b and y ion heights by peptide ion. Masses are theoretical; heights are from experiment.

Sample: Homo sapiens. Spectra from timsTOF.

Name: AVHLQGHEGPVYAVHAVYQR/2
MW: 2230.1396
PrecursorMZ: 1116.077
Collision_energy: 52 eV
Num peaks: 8
308.172 95 b(3)
421.256 64 b(4)
549.314 100 b(5)
565.309 72 y(4)
606.336 28 b(6)
636.346 68 y(5)
773.405 31 y(6)
872.474 90 y(7)

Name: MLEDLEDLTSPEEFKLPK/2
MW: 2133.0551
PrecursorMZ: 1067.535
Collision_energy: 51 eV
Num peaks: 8
357.250 90 y(3)
489.201 100 b(4)
602.285 71 b(5)
632.413 25 y(5)
959.439 29 b(8)
987.551 72 y(8)
1074.583 67 y(9)
1175.631 75 y(10)

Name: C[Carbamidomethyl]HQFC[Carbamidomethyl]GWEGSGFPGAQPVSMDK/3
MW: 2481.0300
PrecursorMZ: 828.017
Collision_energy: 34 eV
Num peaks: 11
515.255 71 y(10)^2
653.740 100 b(11)^2
676.333 70 y(6)
727.274 47 b(12)^2
733.254 21 b(5)
753.848 61 y(15)^2
932.451 25 y(9)
976.355 31 b(7)
1029.503 59 y(10)
1306.473 96 b(11)
1453.541 29 b(12)